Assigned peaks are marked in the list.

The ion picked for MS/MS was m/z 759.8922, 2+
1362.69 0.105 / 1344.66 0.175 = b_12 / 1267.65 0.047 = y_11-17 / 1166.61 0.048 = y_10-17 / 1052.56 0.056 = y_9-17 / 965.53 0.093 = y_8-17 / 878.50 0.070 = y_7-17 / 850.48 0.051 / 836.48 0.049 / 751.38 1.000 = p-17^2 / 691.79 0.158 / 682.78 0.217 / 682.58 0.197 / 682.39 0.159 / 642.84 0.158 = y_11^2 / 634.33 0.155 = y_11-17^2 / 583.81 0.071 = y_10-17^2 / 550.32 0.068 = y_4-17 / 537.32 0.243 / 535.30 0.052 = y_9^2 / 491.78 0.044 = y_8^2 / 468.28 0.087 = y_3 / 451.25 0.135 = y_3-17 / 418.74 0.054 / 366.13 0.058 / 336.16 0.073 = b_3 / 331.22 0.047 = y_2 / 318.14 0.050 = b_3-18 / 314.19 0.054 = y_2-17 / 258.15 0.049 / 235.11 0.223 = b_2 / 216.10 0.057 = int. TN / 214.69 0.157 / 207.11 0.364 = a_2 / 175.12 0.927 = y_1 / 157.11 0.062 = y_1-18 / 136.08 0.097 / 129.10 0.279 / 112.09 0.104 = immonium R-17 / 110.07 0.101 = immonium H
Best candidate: SFTNSSNLTVHRR, probability 0.99
Formula: C63H103N23O21; Error: -0.0 ppm; Intensity explained: 70%; Bonds covered: 7 of 12; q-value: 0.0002; Source protein: Zinc finger protein 296 (Znf296, E9Q6W4); Location: 368-380; Neutral mass: 1517.770 Da; Residues whose order the peaks leave open: S1-F2, S6-V10

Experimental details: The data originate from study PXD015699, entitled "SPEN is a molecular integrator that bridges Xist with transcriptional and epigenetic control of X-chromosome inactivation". This sample is of Mus musculus origin. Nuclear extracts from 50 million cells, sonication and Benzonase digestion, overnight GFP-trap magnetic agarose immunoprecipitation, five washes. Conditions of this sample: material: nuclear extract; extract: GFP-trap immunoprecipitate. The protein sample was treated with trypsin for digestion. Peptides were fragmented with HCD and the spectra were recorded on Q Exactive HF-X.